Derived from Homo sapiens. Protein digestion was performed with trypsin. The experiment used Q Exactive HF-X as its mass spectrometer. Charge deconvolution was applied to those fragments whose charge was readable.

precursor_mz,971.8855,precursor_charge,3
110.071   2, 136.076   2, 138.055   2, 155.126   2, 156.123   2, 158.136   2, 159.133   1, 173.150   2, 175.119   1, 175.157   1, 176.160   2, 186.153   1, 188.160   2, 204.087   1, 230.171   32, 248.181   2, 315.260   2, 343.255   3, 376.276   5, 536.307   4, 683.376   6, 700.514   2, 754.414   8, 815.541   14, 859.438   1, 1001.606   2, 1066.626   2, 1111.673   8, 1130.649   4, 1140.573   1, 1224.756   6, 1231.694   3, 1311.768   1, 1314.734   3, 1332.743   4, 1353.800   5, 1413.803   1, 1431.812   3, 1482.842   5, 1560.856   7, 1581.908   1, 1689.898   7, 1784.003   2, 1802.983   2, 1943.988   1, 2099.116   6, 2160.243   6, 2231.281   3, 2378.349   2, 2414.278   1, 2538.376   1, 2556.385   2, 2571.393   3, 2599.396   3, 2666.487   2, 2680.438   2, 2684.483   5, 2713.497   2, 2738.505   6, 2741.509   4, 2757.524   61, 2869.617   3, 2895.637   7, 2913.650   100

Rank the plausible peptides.
1) [TMT6plex]-LK[TMT6plex]DGEETTVEEIK[TMT6plex]AFC[Carbamidomethyl]K[TMT6plex] 0.99

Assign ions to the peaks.
tag ion = 230.171 | a1+ = 315.260 | b1+ = 343.255 | y1+ = 376.276 | y2+ = 536.307 | y3+ = 683.376 | b2+ = 700.514 | y4+ = 754.414 | b3+ = 815.541 | b5+ = 1001.606 | y5+ = 1111.673 | b6+ = 1130.649 | y6+ = 1224.756 | b7+ = 1231.694 | b8-H2O+ = 1314.734 | b8+ = 1332.743 | y7+ = 1353.800 | b9-H2O+ = 1413.803 | b9+ = 1431.812 | y8+ = 1482.842 | b10+ = 1560.856 | y9+ = 1581.908 | b11+ = 1689.898 | y11+ = 1784.003 | b12+ = 1802.983 | y14+ = 2099.116 | b13+ = 2160.243 | b14+ = 2231.281 | b15+ = 2378.349 | b16+ = 2538.376 | y16+ = 2571.393 | precursor+ = 2913.650